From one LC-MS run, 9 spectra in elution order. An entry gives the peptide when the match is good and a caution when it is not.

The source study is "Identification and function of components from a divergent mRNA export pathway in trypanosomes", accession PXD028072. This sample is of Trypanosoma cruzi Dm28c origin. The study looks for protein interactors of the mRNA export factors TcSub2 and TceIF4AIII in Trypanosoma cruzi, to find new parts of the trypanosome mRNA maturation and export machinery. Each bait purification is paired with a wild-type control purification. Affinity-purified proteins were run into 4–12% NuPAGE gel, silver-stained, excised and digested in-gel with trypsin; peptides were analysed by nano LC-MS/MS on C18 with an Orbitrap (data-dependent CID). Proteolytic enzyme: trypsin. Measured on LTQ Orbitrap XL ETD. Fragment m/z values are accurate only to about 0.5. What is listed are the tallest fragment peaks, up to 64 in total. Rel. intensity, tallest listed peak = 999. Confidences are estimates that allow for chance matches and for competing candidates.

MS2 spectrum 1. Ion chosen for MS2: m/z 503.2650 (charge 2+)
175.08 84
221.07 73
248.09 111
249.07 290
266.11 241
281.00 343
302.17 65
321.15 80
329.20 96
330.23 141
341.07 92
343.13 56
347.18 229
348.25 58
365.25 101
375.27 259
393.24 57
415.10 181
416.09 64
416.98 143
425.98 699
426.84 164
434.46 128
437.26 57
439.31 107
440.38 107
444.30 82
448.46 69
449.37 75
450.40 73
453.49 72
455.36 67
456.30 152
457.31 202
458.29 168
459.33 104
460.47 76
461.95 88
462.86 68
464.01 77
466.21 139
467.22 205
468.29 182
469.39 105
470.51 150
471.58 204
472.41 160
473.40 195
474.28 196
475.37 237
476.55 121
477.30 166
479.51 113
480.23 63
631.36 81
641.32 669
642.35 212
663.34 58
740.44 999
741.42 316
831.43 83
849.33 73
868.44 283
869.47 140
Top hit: HQVHELSR (98%)
Theoretical neutral mass: 1004.5152 Da; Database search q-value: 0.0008
Assignments: y1+ 175.08 | b2-H2O+ 248.09 | b2-NH3+ 249.07 | b2+ 266.11 | y5++ 321.15 | b3-H2O+ 347.18 | b3+ 365.25 | y3+ 375.27 | a4+ 474.28 | b5+ 631.36 | y5+ 641.32 | y5+ isotope 642.35 | y6+ 740.44 | y6+ isotope 741.42 | b7+ 831.43 | y7+ 868.44 | y7+ isotope 869.47

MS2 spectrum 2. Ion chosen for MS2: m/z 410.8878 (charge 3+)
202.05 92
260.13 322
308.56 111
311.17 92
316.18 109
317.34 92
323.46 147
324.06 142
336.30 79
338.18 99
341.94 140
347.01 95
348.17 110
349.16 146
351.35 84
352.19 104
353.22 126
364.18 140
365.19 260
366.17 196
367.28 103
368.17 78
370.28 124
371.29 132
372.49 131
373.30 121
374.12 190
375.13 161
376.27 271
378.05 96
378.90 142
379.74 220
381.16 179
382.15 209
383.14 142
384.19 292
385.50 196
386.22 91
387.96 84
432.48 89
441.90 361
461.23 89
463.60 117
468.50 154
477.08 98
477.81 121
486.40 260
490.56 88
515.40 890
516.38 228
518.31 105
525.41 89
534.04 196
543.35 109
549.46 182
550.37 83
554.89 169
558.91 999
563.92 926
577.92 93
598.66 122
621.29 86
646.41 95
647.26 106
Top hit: NSFVHKEELK (95%)
Theoretical neutral mass: 1229.6404 Da; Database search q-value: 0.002
Assignments: b2+ 202.05 | y2+ 260.13 | b3+ 349.16 | y7++ 441.90 | b8++ 486.40 | y8++ 515.40 | y4+ 518.31 | y9++ 558.91 | y5+ 646.41

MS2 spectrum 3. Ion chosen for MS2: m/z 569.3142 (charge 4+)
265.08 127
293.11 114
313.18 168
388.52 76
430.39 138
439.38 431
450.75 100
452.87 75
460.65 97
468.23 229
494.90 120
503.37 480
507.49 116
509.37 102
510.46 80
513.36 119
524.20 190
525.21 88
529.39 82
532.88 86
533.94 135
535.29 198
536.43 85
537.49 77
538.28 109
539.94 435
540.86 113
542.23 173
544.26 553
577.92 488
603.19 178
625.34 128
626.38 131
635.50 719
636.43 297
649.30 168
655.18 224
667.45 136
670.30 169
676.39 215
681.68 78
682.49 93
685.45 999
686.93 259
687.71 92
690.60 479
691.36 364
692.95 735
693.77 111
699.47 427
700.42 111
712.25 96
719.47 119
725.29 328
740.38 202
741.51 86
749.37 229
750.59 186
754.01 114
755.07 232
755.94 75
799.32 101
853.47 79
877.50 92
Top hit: TPLRPALQQDGPFLDTHLVR (99%)
Theoretical neutral mass: 2273.2280 Da; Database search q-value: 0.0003
Assignments: y5++ 313.18 | b8++ 439.38 | b4+ 468.23 | b9++ 503.37 | y4+ 524.20 | y4+ isotope 525.21 | y10++ 577.92 | y5+ 625.34 | y11++ 635.50 | y18+++ 692.95 | y12++ 699.47 | y19+++ 725.29 | y6+ 740.38 | y6+ isotope 741.51 | b7+ 749.37 | y7+ 853.47 | b8+ 877.50

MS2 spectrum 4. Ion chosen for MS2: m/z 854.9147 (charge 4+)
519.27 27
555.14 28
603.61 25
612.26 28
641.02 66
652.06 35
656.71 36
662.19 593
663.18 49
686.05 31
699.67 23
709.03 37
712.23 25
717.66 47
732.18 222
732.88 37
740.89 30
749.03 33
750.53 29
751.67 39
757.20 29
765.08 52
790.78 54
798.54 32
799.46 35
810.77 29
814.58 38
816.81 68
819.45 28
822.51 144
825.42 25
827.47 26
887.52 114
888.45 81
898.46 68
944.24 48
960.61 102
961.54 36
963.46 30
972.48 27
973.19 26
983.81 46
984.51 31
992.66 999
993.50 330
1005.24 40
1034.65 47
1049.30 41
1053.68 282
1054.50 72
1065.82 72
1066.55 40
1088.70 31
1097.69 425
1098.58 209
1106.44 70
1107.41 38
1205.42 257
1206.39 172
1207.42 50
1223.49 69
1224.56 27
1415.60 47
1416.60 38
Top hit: EEGGENNLHSGVPLPLLNAM(+15.99)VHELTDDDKTR (90%)
Theoretical neutral mass: 3415.6314 Da; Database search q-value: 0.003
Assignments: y4+ 519.27 | y17+++ 662.19 | b7-H2O+ 712.23 | y19+++ or y6-NH3+ 732.18 | b16++ 822.51 | b8-H2O+ 825.42 | y15++ 887.52 | y17++ 992.66 | y29+++ 1053.68 | y19++ 1097.69 | b11-H2O+ 1106.44 | b12-H2O+ 1205.42 | b12-H2O+ isotope 1206.39 | b12+ 1223.49 | b12+ isotope 1224.56

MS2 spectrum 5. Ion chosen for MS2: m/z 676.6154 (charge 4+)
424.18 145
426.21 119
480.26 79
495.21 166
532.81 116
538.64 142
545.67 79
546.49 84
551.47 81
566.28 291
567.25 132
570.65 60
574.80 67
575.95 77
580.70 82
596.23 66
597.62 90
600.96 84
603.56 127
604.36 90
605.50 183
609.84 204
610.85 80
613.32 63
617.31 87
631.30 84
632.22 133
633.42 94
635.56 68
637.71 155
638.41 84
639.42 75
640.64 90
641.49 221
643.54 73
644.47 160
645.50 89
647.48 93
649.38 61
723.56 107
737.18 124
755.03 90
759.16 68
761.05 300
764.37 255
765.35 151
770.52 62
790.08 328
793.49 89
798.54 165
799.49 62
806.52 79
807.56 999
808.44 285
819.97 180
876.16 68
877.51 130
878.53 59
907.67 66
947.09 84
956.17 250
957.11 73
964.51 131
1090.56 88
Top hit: (+42.01)-MLHAAVKPSLPASGVTHSLVGQFSAR (99%)
Theoretical neutral mass: 2702.4326 Da; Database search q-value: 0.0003
Assignments: b3+ 424.18 | y4+ 480.26 | b4+ 495.21 | y10++ 551.47 | b5+ 566.28 | b5+ isotope 567.25 | y14++ 723.56 | y15++ 759.16 | y7+ 764.37 | y7+ isotope 765.35 | y16++ 807.56 | y8+ 877.51 | y8+ isotope 878.53 | y18++ 907.67 | y19++ 956.17 | y9+ 964.51 | b10+ 1090.56

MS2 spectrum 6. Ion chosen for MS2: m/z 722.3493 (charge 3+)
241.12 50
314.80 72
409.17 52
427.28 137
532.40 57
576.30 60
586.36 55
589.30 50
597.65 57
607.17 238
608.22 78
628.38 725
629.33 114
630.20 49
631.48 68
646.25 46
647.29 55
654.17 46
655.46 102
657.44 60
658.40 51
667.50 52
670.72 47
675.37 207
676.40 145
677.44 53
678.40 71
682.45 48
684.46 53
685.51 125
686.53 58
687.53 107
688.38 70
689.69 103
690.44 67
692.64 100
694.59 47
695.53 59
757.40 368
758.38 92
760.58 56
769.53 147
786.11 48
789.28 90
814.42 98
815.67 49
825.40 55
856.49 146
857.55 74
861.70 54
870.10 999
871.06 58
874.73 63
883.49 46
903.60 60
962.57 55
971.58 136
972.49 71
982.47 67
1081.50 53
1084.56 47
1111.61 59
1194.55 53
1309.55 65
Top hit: (-17.03)-QGEEPTVTQQLDVEPENLR (90%)
Theoretical neutral mass: 2164.0284 Da; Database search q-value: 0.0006
Assignments: y5++ 314.80 | b4-H2O+ 409.17 | b4+ 427.28 | y10++ 607.17 | y5+ 628.38 | y5+ isotope 629.33 | b12++ 655.46 | y6+ 757.40 | y6+ isotope 758.38 | b14++ 769.53 | b8+ 825.40 | y7+ 856.49 | y7+ isotope 857.55 | y15++ 870.10 | y8+ 971.58 | y8+ isotope 972.49 | b10+ 1081.50 | y9+ 1084.56 | b11+ 1194.55 | b12+ 1309.55

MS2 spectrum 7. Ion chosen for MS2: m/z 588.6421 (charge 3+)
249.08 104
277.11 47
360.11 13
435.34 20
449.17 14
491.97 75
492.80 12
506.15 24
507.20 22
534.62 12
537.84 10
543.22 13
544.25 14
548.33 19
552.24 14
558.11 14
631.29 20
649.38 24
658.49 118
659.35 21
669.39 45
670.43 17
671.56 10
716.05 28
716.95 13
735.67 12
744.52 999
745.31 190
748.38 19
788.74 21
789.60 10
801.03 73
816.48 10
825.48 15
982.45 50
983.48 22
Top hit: YLGDYGLPHVVDFLR (99%)
Theoretical neutral mass: 1762.9043 Da; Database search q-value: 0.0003
Assignments: a2+ 249.08 | b2+ 277.11 | y3+ 435.34 | y8++ 491.97 | y5+ 649.38 | y11++ 658.49 | b6+ 669.39 | b6+ isotope 670.43 | y12++ 716.05 | y13++ 744.52 | y14++ 801.03 | y8+ 982.45 | y8+ isotope 983.48

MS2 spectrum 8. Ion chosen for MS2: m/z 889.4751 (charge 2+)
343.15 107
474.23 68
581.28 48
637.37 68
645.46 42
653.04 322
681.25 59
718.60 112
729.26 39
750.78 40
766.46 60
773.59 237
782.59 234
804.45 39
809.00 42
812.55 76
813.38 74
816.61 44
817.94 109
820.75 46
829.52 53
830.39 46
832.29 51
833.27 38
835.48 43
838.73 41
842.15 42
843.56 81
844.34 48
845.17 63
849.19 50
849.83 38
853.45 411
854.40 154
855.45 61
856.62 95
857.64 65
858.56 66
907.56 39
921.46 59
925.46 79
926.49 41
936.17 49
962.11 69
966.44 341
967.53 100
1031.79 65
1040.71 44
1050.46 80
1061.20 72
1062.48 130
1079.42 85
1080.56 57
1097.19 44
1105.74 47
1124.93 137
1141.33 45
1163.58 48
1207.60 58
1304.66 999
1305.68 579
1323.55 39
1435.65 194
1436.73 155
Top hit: TLQMPQIISETEIFK (99%)
Theoretical neutral mass: 1776.9332 Da; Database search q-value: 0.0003
Assignments: b3+ 343.15 | b4+ 474.23 | y5+ 637.37 | y11++ 653.04 | b6-H2O+ 681.25 | y12++ 718.60 | y6+ 766.46 | y13-H2O++ 773.59 | y13++ 782.59 | y7+ 853.45 | y7+ isotope 854.40 | b8-H2O+ 907.56 | b8+ 925.46 | b8+ isotope 926.49 | y8+ 966.44 | y8+ isotope 967.53 | y9-NH3+ 1062.48 | y9+ 1079.42 | y9+ isotope 1080.56 | y10+ 1207.60 | y11+ 1304.66 | y11+ isotope 1305.68 | y12+ 1435.65 | y12+ isotope 1436.73

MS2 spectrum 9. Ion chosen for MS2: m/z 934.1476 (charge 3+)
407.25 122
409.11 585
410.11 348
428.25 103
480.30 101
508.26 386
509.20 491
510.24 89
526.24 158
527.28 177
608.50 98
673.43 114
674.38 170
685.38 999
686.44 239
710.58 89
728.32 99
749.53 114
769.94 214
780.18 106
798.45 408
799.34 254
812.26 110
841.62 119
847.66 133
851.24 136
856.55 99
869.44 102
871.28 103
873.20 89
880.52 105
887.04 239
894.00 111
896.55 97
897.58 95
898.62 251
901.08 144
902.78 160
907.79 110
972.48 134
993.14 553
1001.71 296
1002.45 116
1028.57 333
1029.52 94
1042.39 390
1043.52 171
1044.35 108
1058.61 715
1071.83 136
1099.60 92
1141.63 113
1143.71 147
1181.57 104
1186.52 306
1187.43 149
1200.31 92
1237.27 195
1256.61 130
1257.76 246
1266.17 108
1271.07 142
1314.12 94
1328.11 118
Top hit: NGVLLTDC(+57.02)VTLAEEGEATELPSAAVLK (45%) / NGVLLTDC(+57.02)VTIAEEGEATELPSAAVLK (45%)
Assignments (best match): y7+ 685.38 | y7+ isotope 686.44 | y8+ 798.45 | y8+ isotope 799.34 | b17++ 887.04 | b9+ 972.48 | b19-H2O++ 993.14 | b19++ 1002.45 | y10+ 1028.57 | y10+ isotope 1029.52 | b20++ 1058.61 | y11+ 1099.60 | b22-H2O++ 1141.63 | b11+ or b23++ 1186.52 | b25++ 1271.07 | b26++ 1328.11